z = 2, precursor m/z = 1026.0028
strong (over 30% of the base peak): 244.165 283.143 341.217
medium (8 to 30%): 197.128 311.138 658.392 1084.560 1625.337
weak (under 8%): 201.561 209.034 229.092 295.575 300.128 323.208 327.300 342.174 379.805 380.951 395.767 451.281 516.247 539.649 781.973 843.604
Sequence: FYLSENNVWLTDEVPPK - probable, 90%
PTMs: none
Theoretical neutral mass: 2050.0048 Da
Error: -6.7 ppm
Explained intensity: 67%
Cleavages seen: 4 of 16
Protein's organism: Flavobacterium johnsoniae
Order taken from the database: F1-Y2, L3-V8, W9-V14, P16-K17
Interpreted peaks: 244.165: y2, 341.217: y3, 1084.560: y9, 311.138: b2, 323.208: y3-H2O, 283.143: a2, 197.128: int(VP), 229.092: int(NN), 516.247: int(WLTD)

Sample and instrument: The sample was taken from Flavobacterium johnsoniae UW101. Sample conditions: strain: UW101; material: soluble fraction; extract: SDS-PAGE gel bands, trypsin digest. The protease used was trypsin. Acquisition instrument: Orbitrap Fusion Lumos.